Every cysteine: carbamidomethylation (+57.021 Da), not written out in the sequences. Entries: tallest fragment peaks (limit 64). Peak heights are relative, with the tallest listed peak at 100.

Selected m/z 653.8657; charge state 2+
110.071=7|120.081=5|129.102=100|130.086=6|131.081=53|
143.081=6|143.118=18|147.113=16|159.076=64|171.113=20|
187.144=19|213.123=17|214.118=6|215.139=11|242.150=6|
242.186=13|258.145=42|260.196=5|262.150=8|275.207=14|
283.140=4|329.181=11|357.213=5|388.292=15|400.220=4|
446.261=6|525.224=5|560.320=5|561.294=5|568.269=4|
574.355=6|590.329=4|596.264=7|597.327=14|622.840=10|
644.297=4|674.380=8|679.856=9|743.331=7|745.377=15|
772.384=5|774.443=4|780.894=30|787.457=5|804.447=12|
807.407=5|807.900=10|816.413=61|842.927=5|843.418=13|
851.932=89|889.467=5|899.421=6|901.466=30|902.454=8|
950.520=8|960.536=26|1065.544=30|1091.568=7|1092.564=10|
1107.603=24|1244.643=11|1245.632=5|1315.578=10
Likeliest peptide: IKDYILDGEIK
Conf.: 0.99
PTMs: none | Molecular formula: C60H99N13O19 | Share of listed intensity explained: 26% | Neutral mass: 1305.717 Da | Order not shown by the fragments: G8-E9
Assigned peaks: 147.113 is y1 | 260.196 is y2 | 446.261 is y4 | 561.294 is y5 | 674.380 is y6 | 787.457 is y7 | 950.520 is y8 | 1065.544 is y9 | 597.327 is y10^2 | 242.186 is b2 | 357.213 is b3 | 129.102 is y1-18 | 130.086 is y1-17 | 329.181 is y6-17^2 | 901.466 is b8-17
Probably mixed in: SAVAAAMNHFGVTEADLKK (3+, m/z 654.00): 159.076 is b2 | 258.145 is b3 | 275.207 is y2 | 388.292 is y3 | 400.220 is b5 | 574.355 is y5 | 804.447 is y7 | 960.536 is y9 | 1107.603 is y10

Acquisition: Cleaved with trypsin. Data were collected with HCD fragmentation on Orbitrap Exploris 480.